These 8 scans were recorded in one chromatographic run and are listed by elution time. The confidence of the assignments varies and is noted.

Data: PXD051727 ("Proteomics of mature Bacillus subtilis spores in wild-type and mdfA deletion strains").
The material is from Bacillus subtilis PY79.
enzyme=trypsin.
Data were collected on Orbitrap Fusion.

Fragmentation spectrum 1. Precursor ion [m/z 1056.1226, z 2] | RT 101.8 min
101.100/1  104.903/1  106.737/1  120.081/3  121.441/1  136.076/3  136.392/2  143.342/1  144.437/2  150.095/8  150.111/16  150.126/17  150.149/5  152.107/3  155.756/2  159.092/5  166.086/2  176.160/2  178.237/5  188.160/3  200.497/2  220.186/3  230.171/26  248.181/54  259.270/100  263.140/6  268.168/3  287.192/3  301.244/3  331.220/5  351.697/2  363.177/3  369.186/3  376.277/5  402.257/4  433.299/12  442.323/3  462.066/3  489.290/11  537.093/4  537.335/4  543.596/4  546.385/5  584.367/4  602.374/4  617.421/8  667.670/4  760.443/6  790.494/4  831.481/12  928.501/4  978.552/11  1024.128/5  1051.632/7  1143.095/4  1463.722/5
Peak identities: y1 = 376.277; y2 = 433.299; y3 = 546.385; y4 = 617.421; b1 = 331.220; b2 = 402.257; b3 = 489.290; b4 = 602.374; b6 = 760.443; b7 = 831.481; b8 = 978.552; b4-H2O = 584.367; immonium F = 120.081; intact tag = 230.171
Best match: [TMT6plex]-TASITGAFLAM[Oxidation]AIAIGK[TMT6plex] selected as M+1, probability 0.99
Molecular formula: C90[13C]8H166N20[15N]2O26S
Protein's organism: Bacillus subtilis

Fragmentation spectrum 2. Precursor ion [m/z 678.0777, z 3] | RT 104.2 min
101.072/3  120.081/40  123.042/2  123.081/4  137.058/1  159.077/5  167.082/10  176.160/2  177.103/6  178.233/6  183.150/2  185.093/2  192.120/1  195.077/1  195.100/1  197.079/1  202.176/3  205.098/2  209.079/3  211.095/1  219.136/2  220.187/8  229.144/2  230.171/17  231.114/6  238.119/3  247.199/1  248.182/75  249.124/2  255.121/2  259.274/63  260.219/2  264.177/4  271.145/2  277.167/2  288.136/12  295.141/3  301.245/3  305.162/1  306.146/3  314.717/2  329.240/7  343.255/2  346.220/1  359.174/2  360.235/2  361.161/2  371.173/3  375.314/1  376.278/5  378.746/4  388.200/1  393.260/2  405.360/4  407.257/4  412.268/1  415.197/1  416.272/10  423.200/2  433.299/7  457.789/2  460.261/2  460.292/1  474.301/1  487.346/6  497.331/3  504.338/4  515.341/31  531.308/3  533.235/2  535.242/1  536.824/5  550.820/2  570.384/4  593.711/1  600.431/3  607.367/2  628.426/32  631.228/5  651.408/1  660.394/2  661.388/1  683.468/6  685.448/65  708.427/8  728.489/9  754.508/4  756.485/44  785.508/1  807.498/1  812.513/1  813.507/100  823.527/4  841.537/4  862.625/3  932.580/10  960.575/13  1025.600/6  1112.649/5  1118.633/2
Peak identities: y1 = 376.278; y2 = 433.299; y3 = 504.338; y4 = 651.408; y5 = 708.427; y6 = 807.498; b1 = 343.255; b3 = 570.384; b4 = 683.468; b5 = 754.508; b6 = 841.537; b9 = 1112.649; y2-NH3 = 416.272; y8-NH3 = 960.575; b6-H2O = 823.527; immonium F = 120.081; intact tag = 230.171
Best match: [TMT6plex]-IINIASVN[Deamidated]GLVGFAGK[TMT6plex], probability 0.90
Molecular formula: C88[13C]8H160N20[15N]2O25
Protein's organism: Bacillus subtilis

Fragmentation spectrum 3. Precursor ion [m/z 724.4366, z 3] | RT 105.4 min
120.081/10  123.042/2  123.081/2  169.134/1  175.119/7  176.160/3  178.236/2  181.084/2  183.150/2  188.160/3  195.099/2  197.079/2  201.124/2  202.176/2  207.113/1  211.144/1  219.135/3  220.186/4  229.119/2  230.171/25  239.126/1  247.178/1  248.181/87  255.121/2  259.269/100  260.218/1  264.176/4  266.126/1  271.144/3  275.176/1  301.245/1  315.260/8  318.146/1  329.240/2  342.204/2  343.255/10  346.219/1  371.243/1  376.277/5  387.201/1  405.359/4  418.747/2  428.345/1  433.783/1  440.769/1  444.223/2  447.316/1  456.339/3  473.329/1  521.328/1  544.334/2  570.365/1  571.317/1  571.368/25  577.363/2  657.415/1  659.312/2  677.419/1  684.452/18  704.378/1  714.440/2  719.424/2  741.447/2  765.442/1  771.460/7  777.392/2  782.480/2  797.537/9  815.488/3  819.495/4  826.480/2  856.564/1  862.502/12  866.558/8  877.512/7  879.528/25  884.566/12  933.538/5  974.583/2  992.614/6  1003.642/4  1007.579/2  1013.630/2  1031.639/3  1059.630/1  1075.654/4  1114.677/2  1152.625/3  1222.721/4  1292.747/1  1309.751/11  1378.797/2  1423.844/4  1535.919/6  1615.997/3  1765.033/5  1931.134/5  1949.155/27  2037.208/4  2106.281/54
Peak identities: y1 = 175.119; y4 = 782.480; y5 = 879.528; y6 = 992.614; b1 = 343.255; b2 = 456.339; b3 = 571.368; b4 = 684.452; b5 = 797.537; b6 = 884.566; b7 = 1031.639; y4-NH3 = 765.442; y5-NH3 = 862.502; y7-CH4SO = 1075.654; y8-CH4SO = 1222.721; y9-CH4SO = 1309.751; y11-CH4SO = 1535.919; b6-H2O = 866.558; b7-H2O = 1013.630; b8-CH4SO = 1114.677; a1 = 315.260; a2 = 428.345; a7 = 1003.642; internal-IDL = 342.204; immonium F = 120.081; intact tag = 230.171
Best match: [TMT6plex]-LIDLLSFM[Oxidation]LPSYK[TMT6plex]R selected as M+1, probability 0.90
Molecular formula: C96[13C]8H170N20[15N]2O25S
Protein's organism: Bacillus subtilis

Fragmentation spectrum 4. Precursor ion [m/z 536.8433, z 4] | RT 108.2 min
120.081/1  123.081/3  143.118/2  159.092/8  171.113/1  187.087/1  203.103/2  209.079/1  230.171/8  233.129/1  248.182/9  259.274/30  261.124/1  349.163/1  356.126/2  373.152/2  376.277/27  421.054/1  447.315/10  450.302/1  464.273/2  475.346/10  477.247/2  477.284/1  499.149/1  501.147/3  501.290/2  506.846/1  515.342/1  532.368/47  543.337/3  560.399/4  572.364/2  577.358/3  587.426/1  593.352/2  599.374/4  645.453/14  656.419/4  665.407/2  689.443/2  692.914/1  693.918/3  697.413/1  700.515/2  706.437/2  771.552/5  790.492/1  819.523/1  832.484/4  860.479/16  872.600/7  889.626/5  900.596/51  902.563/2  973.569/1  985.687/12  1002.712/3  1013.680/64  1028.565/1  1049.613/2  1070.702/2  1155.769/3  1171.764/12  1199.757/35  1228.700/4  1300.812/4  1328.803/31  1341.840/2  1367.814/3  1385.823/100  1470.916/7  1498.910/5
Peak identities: y1 = 376.277; y2 = 475.346; y3 = 532.368; y4 = 645.453; b1 = 587.426; b2 = 700.515; b3 = 771.552; b4 = 900.596; b5 = 1013.680; b6 = 1199.757; b7 = 1328.803; b8 = 1385.823; b9 = 1498.910; y3-NH3 = 515.342; b8-H2O = 1367.814; a4 = 872.600; a5 = 985.687; a6 = 1171.764; a7 = 1300.812; a9 = 1470.916; internal-GI-CO = 143.118; internal-GI = 171.113; internal-WEG = 373.152; immonium W = 159.092; intact tag = 230.171
Best match: [TMT6plex]-K[TMT6plex]LAEIWEGILGVK[TMT6plex] selected as M+1, probability 0.99
Molecular formula: C93[13C]12H174N19[15N]3O24
Protein's organism: Bacillus subtilis

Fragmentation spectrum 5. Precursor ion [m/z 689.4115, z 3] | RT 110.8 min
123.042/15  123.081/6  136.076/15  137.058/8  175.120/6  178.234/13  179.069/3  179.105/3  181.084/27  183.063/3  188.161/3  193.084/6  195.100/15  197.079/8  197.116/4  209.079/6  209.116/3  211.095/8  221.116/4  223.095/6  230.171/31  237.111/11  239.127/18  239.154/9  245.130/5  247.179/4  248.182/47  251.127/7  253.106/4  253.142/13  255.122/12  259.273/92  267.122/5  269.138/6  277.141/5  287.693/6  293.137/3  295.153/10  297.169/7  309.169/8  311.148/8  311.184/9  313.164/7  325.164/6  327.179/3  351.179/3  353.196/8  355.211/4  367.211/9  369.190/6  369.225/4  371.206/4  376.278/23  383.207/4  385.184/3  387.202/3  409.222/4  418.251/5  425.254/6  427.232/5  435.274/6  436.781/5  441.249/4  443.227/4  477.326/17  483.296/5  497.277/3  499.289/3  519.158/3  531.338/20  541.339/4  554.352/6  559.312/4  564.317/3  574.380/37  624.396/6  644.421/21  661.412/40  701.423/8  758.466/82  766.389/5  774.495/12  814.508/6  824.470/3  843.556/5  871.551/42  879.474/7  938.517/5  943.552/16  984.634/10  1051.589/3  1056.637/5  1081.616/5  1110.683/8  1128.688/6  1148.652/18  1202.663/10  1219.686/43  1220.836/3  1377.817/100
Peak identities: y1 = 376.278; y2 = 477.326; y3 = 574.380; y3++ = 287.693; y4 = 661.412; y5 = 774.495; y8 = 1081.616; b2 = 418.251; b3 = 531.338; b4 = 644.421; b5 = 758.466; b6 = 871.551; b7 = 984.634; b9 = 1128.688; b9-H2O = 1110.683; a6 = 843.556; immonium Y = 136.076; intact tag = 230.171
Best match: [TMT6plex]-STLLNLISGYISPTK[TMT6plex] selected as M+1, probability 0.99
Molecular formula: C89[13C]8H163N19[15N]2O27
Protein's organism: Bacillus subtilis

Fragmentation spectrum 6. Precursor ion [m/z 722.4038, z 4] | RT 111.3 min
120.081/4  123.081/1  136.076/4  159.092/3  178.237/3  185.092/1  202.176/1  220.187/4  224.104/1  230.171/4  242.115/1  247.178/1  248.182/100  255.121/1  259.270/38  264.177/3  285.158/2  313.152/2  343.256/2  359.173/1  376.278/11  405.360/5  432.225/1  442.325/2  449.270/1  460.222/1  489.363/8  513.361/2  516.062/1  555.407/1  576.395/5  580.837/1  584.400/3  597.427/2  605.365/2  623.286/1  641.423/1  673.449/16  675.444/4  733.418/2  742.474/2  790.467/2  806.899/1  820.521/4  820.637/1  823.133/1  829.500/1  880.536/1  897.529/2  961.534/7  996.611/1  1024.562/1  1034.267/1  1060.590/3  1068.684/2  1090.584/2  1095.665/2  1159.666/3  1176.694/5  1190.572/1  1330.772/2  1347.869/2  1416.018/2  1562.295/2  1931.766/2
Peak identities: y1 = 376.278; y2 = 489.363; y3 = 675.444; y4 = 790.467; y6 = 1024.562; b1 = 343.256; b3 = 513.361; b4 = 584.400; b5 = 641.423; b6 = 742.474; b7 = 829.500; b10 = 1090.584; immonium Y = 136.076; immonium W = 159.092; intact tag = 230.171
Best match: [TMT6plex]-IGLAGTSM[Oxidation]GGITTLGALTAYDWIK[TMT6plex] selected as M+2, probability 0.99
Molecular formula: C125[13C]8H216N28[15N]2O38S
Protein's organism: Bacillus subtilis

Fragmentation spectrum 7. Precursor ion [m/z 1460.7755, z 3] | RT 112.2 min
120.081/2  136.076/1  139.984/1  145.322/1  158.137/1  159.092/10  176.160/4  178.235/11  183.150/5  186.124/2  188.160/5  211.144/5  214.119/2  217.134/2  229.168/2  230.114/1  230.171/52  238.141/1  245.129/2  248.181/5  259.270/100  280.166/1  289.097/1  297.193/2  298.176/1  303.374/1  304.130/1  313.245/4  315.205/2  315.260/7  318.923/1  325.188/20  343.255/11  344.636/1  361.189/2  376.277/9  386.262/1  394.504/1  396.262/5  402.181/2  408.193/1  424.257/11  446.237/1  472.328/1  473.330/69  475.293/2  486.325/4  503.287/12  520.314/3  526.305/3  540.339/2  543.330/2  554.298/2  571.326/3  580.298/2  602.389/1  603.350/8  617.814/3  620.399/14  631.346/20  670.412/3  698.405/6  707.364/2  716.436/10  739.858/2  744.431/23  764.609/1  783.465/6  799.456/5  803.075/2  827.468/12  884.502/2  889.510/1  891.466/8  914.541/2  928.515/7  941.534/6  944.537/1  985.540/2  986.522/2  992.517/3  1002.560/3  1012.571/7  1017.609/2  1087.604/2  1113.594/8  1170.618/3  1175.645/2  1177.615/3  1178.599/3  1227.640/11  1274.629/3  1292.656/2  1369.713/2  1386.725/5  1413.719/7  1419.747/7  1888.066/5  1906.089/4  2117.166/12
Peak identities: y1 = 376.277; y2 = 473.330; y3 = 620.399; y4 = 783.465; y6 = 941.534; y7 = 1012.571; y8 = 1175.645; y10 = 1419.747; y14 = 2117.166; b1 = 343.255; b2 = 503.287; b3 = 631.346; b4 = 744.431; b5 = 891.466; b6 = 992.517; y3-H2O = 602.389; b5-CH4SO = 827.468; b6-CH4SO = 928.515; b7-CH4SO = 985.540; b8-CH4SO = 1113.594; b9-CH4SO = 1170.618; b10-CH4SO = 1227.640; b11-CH4SO = 1413.719; a1 = 315.260; a2 = 475.293; a3 = 603.350; a4 = 716.436; internal-AGT = 230.114; internal-PLN = 325.188; internal-NVF = 361.189; internal-C[Carbamidomethyl]QL = 402.181; internal-PFY = 408.193; internal-PLNV = 424.257; internal-PLNVF = 571.326; internal-PDQK[TMT6plex] = 698.405; immonium F = 120.081; immonium Y = 136.076; immonium W = 159.092; intact tag = 230.171
Best match: [TMT6plex]-IC[Carbamidomethyl]QLM[Oxidation]TGQGGWPLNVFITPDQK[TMT6plex]PFYAGTYFPK[TMT6plex] selected as M+2, probability 0.90
Molecular formula: C197[13C]12H312N43[15N]3O52S2
Protein's organism: Bacillus subtilis

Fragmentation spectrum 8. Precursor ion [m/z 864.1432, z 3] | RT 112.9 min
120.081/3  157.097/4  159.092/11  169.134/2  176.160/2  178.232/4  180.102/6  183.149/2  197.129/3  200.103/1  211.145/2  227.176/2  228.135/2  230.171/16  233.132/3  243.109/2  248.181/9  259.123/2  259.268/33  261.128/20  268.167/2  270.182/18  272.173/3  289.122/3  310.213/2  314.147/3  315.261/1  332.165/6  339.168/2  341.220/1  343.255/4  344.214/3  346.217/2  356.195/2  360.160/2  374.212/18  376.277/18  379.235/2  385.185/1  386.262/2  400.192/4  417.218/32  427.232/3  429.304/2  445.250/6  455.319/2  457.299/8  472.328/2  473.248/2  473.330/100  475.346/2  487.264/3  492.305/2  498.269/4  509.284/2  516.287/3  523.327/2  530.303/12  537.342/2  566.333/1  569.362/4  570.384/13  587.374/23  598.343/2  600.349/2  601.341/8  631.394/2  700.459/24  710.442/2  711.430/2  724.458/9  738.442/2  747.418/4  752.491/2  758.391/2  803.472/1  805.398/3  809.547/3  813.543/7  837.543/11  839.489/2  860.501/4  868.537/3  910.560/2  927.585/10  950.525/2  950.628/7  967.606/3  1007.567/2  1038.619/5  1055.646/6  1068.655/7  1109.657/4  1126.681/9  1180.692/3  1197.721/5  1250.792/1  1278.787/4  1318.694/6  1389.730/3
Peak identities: y2 = 272.173; y4 = 487.264; y5 = 600.349; y6 = 747.418; y6++ = 374.212; y7 = 860.501; y8 = 1007.567; b1 = 344.214; b2 = 457.299; b3 = 570.384; b5 = 724.458; b6 = 837.543; b7 = 950.628; y12-CH4SO = 1318.694; y13-CH4SO = 1389.730; a2 = 429.304; a6 = 809.547; immonium F = 120.081; immonium W = 159.092; intact tag = 230.171
Best match: [TMT6plex]-NILPGLIWAGGNM[Oxidation]FLFISQPR selected as M+1, probability 0.75; [TMT6plex]-NILPGLIWAGGN[Deamidated]M[Oxidation]FLFISQPR, probability 0.15; [TMT6plex]-NILPGLIW[Oxidation]AGGNMFLFISQPR selected as M+1, probability 0.05
Protein's organism: Bacillus subtilis